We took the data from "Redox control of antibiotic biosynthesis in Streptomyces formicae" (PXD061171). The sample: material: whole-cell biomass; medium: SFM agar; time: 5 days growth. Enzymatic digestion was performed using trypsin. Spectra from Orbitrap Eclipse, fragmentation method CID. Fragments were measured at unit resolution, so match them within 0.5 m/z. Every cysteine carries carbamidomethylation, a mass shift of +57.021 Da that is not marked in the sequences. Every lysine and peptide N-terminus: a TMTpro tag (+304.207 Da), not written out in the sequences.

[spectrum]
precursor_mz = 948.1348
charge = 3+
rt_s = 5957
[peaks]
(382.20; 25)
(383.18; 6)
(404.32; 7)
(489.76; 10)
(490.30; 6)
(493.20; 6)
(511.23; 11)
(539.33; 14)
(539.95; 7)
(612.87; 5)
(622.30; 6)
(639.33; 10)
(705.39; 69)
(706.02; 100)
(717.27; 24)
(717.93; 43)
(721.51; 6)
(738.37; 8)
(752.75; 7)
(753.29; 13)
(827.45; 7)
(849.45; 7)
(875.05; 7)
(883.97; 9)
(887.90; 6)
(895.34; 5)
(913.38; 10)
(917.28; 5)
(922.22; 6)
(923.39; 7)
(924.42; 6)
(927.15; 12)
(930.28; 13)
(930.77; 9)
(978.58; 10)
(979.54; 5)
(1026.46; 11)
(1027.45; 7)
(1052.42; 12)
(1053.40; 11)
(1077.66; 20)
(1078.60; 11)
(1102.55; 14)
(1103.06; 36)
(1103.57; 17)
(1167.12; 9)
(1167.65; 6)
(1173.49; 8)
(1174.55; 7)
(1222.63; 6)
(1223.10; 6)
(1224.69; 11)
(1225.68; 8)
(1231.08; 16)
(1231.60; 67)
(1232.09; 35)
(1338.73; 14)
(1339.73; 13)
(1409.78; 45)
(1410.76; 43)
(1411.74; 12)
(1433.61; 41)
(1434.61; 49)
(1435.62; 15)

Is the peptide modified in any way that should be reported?
No, none.

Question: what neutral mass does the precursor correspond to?
The calculation (m/z − 1.00728) × 3 returns 2841.383 Da.

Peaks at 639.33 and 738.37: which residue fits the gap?
The two peaks differ by 99.04; this matches valine (V), residue mass 99.07.

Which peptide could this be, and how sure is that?
VIGFQEVFNAPYFCQVQEPEH
Estimated probability: 0.99

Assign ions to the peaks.
y3 at 382.20; y3 13C at 383.18; b1 at 404.32; b6 2+ at 489.76; y4-H2O at 493.20; y4 at 511.23; b7 2+ at 539.33; b8 2+ at 612.87; y5-NH3 at 622.30; y5 at 639.33; b10 2+ at 705.39; y11 2+ at 717.27; b4 at 721.51; y6 at 738.37; y12 2+ at 753.29; b6 at 978.58; b6 13C at 979.54; y8 at 1026.46; y8 13C at 1027.45; b7 at 1077.66; b7 13C at 1078.60; b16 2+ at 1103.06; y9 at 1173.49; y9 13C at 1174.55; b8 at 1224.69; b8 13C at 1225.68; b18 2+ at 1231.60; b9 at 1338.73; b9 13C at 1339.73; b10 at 1409.78; b10 13C at 1410.76; y11 at 1433.61

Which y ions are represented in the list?
y3, y4, y5, y6, y8, y9, y11 and y12.